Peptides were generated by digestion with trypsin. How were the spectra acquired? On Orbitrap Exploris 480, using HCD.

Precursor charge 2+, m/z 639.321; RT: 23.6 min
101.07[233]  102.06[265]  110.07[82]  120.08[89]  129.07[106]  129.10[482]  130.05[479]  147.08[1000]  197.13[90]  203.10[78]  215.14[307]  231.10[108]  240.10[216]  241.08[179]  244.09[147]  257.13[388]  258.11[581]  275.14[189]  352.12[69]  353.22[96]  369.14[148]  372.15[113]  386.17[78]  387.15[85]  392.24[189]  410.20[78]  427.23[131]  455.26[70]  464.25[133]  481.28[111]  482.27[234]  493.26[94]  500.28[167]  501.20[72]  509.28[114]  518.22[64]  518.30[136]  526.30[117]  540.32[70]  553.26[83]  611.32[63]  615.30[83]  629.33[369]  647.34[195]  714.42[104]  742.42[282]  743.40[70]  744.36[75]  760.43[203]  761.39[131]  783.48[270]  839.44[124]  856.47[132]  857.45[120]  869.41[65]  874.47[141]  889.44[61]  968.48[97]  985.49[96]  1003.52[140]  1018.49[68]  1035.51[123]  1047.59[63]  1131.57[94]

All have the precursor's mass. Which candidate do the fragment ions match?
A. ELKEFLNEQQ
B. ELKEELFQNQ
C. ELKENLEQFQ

Candidate A. Matches among the b and y ions: 10 for A, 5 for B and 4 for C.

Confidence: 90%
Matched peaks:
147.08 → y1
275.14 → y2
518.22 → y4
1035.51 → y8
500.28 → b4
647.34 → b5
760.43 → b6
874.47 → b7
1003.52 → b8
1131.57 → b9
129.07 → y1-18
130.05 → y1-17
257.13 → y2-18
258.11 → y2-17
386.17 → y3-18
387.15 → y3-17
501.20 → y4-17
1018.49 → y8-17
353.22 → b3-18
482.27 → b4-18
629.33 → b5-18
742.42 → b6-18
743.40 → b6-17
856.47 → b7-18
857.45 → b7-17
985.49 → b8-18
493.26 → b8-18^2
102.06 → a1
215.14 → a2
244.09 → NE internal
101.07 → immonium Q
120.08 → immonium F